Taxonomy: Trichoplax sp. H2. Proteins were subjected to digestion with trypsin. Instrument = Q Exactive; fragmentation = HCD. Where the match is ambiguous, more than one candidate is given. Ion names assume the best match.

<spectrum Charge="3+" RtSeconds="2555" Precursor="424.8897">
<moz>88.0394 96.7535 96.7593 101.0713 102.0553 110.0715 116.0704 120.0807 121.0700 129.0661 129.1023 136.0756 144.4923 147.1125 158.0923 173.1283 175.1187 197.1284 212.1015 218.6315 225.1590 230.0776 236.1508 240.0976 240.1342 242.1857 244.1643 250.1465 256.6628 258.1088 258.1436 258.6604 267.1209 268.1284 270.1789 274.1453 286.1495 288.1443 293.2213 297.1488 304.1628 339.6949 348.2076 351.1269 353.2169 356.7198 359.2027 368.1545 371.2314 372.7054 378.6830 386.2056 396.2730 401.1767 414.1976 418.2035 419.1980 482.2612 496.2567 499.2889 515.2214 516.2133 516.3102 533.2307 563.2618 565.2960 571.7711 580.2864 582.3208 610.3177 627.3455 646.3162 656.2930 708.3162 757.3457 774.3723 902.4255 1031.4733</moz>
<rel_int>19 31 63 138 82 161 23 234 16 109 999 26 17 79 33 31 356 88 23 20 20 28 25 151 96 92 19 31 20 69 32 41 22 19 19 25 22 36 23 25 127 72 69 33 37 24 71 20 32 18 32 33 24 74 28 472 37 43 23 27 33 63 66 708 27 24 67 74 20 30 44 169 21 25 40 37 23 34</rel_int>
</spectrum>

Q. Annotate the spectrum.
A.
m/z 175.1187: y1 +R
m/z 304.1628: y2 +E
m/z 418.2035: y3 +N
m/z 533.2307: y4 +D
m/z 267.1209: y4 2+
m/z 646.3162: y5 +L
m/z 774.3723: y6 +Q
m/z 902.4255: y7 +Q
m/z 1031.4733: y8 +E
m/z 580.2864: y9 2+ +K
m/z 242.1857: b2 +LK
m/z 371.2314: b3 +E
m/z 499.2889: b4 +Q
m/z 250.1465: b4 2+
m/z 627.3455: b5 +Q
m/z 158.0923: y1-NH3
m/z 286.1495: y2-H2O
m/z 401.1767: y3-NH3
m/z 515.2214: y4-H2O
m/z 757.3457: y6-NH3
m/z 378.6830: y6-H2O 2+
m/z 571.7711: y9-NH3 2+
m/z 225.1590: b2-NH3
m/z 353.2169: b3-H2O
m/z 482.2612: b4-NH3
m/z 610.3177: b5-NH3
m/z 230.0776: DN internal
m/z 240.0976: EQ-H2O internal
m/z 240.1342: KE-H2O internal
m/z 258.1088: EQ internal
m/z 258.1436: KE internal
m/z 386.2056: KEQ internal
m/z 88.0394: D immonium
m/z 101.0713: Q immonium
m/z 102.0553: E immonium

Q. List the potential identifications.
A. LKEQQLDNER
Match confidence: confident
Other candidates: -

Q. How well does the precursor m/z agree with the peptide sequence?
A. Theory gives m/z 424.8896; the error is then +0.2 ppm.

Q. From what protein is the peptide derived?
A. Calponin-homology (CH) domain-containing protein (TRIADDRAFT_58054, B3S2K1, Trichoplax adhaerens), residues 711 to 720.

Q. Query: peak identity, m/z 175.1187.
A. The signal at m/z 175.1187 is annotated y1: the last residue (R), charge 1+.

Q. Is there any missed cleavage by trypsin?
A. Yes; the enzyme missed 1, after K2.